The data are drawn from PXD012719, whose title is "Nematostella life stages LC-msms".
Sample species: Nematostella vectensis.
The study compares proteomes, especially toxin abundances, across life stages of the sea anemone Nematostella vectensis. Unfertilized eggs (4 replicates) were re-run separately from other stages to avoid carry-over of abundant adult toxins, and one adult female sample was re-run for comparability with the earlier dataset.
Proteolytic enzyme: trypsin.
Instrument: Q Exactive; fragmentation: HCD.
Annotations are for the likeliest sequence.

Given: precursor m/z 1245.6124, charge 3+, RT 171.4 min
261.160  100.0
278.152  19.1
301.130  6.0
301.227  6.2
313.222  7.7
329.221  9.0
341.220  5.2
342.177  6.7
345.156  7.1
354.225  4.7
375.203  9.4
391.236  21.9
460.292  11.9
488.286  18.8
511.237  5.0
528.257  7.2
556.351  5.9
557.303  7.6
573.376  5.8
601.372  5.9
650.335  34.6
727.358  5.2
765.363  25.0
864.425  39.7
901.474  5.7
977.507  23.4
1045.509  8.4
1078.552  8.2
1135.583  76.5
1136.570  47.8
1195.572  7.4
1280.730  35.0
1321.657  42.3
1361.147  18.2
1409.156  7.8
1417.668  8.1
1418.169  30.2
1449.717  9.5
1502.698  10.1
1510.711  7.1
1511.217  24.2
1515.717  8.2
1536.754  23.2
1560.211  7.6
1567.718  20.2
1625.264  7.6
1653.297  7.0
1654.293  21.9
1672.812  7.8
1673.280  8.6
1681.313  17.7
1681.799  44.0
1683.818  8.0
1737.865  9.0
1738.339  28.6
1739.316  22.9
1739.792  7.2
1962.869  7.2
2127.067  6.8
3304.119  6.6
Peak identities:
278.152,y2
391.236,y3
650.335,y5
765.363,y6
864.425,y7
977.507,y8
1078.552,y9
1135.583,y10
1321.657,y11
1449.717,y12
1536.754,y13
1683.818,y14
1045.509,y17^2+
1417.668,y24^2+
1510.711,y25^2+
1567.718,y26^2+
1681.313,y29^2+
1737.865,y30^2+
261.160,b2
488.286,b5
601.372,b6
1672.812,b29^2+
1409.156,y24-NH3^2+
1515.717,b14-NH3
460.292,a5
573.376,a6
301.130,int. NW
341.220,int. IGGL
342.177,int. GGLN
345.156,int. WGT
375.203,int. FIGG
528.257,int. LNWN
1511.217,y25^2+ 13C
Sequence: IFIGGLNWNTTEEGLKDYFSQWGTIVDC(+57.02)VIMK
Probability correct: 0.99
Explained intensity: 62% | Bonds covered: 19 of 31 | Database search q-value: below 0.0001 | Organism: Nematostella vectensis | Measured neutral mass: 3733.815 Da | Order not shown by the fragments: I1-F2, N9-L15, K16-Y18, C28-V29, M31-K32